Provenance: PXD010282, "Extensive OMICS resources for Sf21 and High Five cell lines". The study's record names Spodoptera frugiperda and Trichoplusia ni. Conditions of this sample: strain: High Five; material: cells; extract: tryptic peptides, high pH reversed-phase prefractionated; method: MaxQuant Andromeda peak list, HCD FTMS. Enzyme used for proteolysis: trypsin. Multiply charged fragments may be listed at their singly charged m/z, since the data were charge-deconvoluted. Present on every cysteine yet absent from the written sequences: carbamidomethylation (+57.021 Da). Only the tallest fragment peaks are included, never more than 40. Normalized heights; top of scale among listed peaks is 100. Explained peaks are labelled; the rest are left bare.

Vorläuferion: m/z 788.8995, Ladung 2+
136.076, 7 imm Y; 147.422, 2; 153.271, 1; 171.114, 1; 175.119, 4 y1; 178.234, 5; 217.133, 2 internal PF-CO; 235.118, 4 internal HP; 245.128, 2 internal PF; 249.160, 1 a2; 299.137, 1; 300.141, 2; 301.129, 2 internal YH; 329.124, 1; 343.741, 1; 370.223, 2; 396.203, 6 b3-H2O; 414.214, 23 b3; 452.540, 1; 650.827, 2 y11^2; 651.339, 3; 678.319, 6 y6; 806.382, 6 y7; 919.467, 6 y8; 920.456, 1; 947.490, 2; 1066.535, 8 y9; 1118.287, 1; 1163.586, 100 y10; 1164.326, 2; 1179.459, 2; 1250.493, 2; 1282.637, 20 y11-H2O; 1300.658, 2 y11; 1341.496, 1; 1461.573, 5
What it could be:
  IYHPFIQGPYGER: near certain, 99%
Modified residues: none | Precursor error: +0.7 ppm | Matched intensity: 84% | Bond coverage: 7 of 12 | Neutral mass: 1575.784 Da